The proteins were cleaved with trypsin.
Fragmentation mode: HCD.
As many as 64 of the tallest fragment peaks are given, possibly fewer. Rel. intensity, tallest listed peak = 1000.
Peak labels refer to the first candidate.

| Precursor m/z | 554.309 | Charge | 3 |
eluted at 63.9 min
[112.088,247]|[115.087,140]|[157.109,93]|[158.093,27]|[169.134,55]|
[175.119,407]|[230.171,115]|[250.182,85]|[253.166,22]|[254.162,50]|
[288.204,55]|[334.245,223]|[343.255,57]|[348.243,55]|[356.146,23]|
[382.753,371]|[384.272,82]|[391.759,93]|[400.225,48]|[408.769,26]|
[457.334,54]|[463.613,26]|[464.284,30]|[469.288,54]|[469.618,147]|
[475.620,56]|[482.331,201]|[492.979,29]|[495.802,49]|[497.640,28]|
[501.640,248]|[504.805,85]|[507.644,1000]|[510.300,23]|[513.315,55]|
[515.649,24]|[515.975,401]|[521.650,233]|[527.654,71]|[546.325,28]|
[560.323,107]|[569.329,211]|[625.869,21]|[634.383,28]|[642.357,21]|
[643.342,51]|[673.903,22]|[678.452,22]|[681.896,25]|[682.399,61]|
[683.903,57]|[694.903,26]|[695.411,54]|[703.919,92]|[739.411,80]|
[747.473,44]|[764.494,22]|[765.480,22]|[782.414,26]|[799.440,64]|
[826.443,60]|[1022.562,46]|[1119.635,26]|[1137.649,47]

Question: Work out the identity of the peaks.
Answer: 175.119: y1; 799.440: y6; 400.225: y6++; 343.255: b1; 250.182: b2++; 348.243: b4++; 157.109: y1-H2O; 158.093: y1-NH3; 782.414: y6-NH3; 482.331: b2-NH3; 678.452: b4-NH3; 764.494: b5-H3PO4; 382.753: b5-H3PO4++; 495.802: b7-H3PO4++; 1119.635: b8-H3PO4; 560.323: b8-H3PO4++; 521.650: prec-H3PO4+++; 356.146: internal-PEE; 112.088: imm(R-NH3); 230.171: cleaved tag

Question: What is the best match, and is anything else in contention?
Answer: [TMT6plex]-LRPVS[Phospho]PEEIRR, probability 0.99